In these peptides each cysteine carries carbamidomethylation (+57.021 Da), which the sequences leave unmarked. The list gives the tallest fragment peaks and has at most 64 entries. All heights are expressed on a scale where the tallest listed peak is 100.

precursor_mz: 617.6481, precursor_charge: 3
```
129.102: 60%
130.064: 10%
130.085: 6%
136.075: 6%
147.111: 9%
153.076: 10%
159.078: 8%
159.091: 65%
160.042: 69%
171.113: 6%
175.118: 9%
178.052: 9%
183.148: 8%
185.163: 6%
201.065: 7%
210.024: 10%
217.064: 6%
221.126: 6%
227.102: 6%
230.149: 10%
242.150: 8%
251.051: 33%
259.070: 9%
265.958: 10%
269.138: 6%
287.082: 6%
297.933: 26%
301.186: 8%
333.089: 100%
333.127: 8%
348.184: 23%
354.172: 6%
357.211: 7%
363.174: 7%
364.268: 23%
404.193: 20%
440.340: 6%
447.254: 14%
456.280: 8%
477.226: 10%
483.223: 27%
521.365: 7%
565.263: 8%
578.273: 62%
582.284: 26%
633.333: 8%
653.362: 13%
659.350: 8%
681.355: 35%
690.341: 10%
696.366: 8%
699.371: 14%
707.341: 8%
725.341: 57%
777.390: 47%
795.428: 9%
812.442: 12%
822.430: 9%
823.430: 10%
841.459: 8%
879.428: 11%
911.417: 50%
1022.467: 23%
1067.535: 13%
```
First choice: ENKEVVLQWFTENSK
Estimated confidence: 0.99
Modified residues: none; Chemical formula: C83H127N21O27; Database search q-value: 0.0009; Protein: Aminopeptidase N (ANPEP, P15144); Position in protein: 953-967; Residues whose order the peaks leave open: E1-L7, N13-S14
Fragment assignments: 129.102 -> y1-H2O | 130.085 -> y1-NH3 | 147.111 -> y1 | 159.091 -> immonium W | 348.184 -> y3 | 354.172 -> b3-H2O | 357.211 -> int KEV | 363.174 -> y6²⁺ | 456.280 -> int KEVV | 477.226 -> y4 | 578.273 -> y5 | 582.284 -> b5-H2O | 681.355 -> b6-H2O | 725.341 -> y6 | 812.442 -> b7 | 911.417 -> y7

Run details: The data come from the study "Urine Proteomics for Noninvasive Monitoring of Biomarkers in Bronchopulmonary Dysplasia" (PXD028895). Taxon: Homo sapiens. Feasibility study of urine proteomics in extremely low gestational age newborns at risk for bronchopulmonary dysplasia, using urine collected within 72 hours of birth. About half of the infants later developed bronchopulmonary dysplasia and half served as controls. Sample details: material: urine; time: within 72 hours of birth; extract: MStern Blotting tryptic digest. The proteins had been digested by trypsin. Instrument: Q Exactive; fragmentation: HCD.